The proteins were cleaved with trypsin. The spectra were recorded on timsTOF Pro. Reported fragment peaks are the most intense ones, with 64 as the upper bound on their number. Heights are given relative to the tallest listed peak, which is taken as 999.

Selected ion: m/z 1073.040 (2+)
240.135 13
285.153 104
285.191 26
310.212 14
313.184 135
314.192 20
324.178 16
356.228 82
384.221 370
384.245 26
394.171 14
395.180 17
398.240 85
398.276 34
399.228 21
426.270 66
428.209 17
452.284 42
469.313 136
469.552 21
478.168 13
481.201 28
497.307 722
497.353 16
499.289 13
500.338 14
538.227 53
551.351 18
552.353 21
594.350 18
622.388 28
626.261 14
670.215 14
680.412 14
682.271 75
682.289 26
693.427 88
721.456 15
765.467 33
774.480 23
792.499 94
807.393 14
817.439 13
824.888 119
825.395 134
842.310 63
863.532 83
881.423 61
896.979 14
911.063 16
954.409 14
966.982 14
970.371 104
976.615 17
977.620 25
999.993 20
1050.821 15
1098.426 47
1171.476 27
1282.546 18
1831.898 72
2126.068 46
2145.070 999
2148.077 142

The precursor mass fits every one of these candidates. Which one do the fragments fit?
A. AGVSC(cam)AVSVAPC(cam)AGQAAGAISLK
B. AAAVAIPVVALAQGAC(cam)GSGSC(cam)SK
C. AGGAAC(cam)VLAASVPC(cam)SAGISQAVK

B

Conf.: 99%
Fragment assignments: a4 (285.19); int. IPV (310.21); b4 (313.18); a5 (356.23); b5 (384.22); y3 (394.17); a6 (469.31); y4 (481.20); b6 (497.31); y5 (538.23); int. PVVALA (551.35); b7 (594.35); y7 (682.29); b8 (693.43); b9-18 (774.48); b9 (792.50); y17(2+) (824.89); y17(2+) 13C (825.40); y8 (842.31); b10 (863.53); y18(2+) (881.42); y10 (970.37); b11 (976.62); y11 (1098.43); y13 (1282.55); p (2145.07)